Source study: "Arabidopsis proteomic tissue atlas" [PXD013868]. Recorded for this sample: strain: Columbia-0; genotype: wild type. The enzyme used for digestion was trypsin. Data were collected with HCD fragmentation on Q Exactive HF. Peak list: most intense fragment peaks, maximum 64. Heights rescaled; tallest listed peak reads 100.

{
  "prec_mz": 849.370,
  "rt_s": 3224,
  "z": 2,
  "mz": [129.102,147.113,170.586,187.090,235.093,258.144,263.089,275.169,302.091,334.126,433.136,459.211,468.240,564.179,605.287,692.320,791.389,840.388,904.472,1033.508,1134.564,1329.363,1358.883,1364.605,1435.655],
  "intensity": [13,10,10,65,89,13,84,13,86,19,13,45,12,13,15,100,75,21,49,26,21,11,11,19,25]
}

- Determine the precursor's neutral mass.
  1696.725 Da, where the mass equals 2 times (m/z − 1.00728).

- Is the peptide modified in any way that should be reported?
  No, none.

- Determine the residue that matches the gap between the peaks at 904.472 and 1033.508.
  It works out to 129.036, which fits glutamate (E) (residue mass 129.043).

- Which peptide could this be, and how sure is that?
  MMADDTELVSNTDQK
Probability correct: 99%

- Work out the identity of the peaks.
  147.113 → y1
275.169 → y2
605.287 → y5
692.320 → y6
791.389 → y7
904.472 → y8
1033.508 → y9
1134.564 → y10
1364.605 → y12
1435.655 → y13
263.089 → b2
334.126 → b3
564.179 → b5
129.102 → y1-H2O
258.144 → y2-NH3
235.093 → a2
433.136 → int MADD
459.211 → int DTEL

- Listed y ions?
  y1, y2, y5, y6, y7, y8, y9, y10, y12 and y13.

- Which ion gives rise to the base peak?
  m/z 692.320, ion y6, the last 6 residues (SNTDQK), charge 1+.

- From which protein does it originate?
  (thale cress) hypothetical protein (AT9943_LOCUS16530, A0A7G2F229), residues 1 to 15; number of other genes with the same peptide: 5.